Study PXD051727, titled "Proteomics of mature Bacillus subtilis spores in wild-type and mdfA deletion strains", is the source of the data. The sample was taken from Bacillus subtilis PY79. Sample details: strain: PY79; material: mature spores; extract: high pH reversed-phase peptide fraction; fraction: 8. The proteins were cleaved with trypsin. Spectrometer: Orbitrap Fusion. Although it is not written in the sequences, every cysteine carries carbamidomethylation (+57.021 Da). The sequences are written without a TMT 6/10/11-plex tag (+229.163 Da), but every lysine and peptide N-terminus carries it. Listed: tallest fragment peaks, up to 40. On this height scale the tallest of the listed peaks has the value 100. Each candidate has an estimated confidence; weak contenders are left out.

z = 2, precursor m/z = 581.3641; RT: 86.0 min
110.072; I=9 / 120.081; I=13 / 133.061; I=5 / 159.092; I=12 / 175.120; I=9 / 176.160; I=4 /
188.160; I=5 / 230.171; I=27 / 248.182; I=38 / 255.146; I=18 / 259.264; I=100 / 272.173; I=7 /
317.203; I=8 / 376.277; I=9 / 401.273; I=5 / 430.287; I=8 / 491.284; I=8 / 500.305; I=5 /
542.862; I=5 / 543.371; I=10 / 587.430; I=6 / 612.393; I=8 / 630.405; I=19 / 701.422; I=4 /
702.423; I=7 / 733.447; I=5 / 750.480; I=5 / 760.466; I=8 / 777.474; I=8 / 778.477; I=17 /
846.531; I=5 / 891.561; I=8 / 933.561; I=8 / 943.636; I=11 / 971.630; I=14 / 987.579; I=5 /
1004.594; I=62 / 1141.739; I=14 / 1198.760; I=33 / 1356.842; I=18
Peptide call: SILSFLPR (secure, 99%)
Formula: C52[13C]4H93N12[15N]O13 | Precursor mass error: +1.4 ppm | Explained intensity: 23% | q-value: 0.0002 | Source protein: HTH-type transcriptional regulator KipR (kipR, P42968) | Residues: 141-148 | Species: Bacillus subtilis | Neutral mass: 1160.714 Da
Fragment matches:
110.072; I=9 "n/a" / 120.081; I=13 "Imm-F" / 133.061; I=5 "n/a" / 159.092; I=12 "n/a" / 175.120; I=9 "y1" / 176.160; I=4 "n/a" /
188.160; I=5 "n/a" / 230.171; I=27 "whole tag" / 248.182; I=38 "n/a" / 255.146; I=18 "y2-NH3" / 259.264; I=100 "n/a" / 272.173; I=7 "y2" /
317.203; I=8 "b1" / 376.277; I=9 "n/a" / 401.273; I=5 "n/a" / 430.287; I=8 "b2" / 491.284; I=8 "n/a" / 500.305; I=5 "n/a" /
542.862; I=5 "n/a" / 543.371; I=10 "b3" / 587.430; I=6 "n/a" / 612.393; I=8 "b4-H2O" / 630.405; I=19 "b4" / 701.422; I=4 "n/a" /
702.423; I=7 "n/a" / 733.447; I=5 "n/a" / 750.480; I=5 "n/a" / 760.466; I=8 "n/a" / 777.474; I=8 "b5" / 778.477; I=17 "n/a" /
846.531; I=5 "n/a" / 891.561; I=8 "n/a" / 933.561; I=8 "n/a" / 943.636; I=11 "n/a" / 971.630; I=14 "n/a" / 987.579; I=5 "n/a" /
1004.594; I=62 "n/a" / 1141.739; I=14 "n/a" / 1198.760; I=33 "n/a" / 1356.842; I=18 "n/a"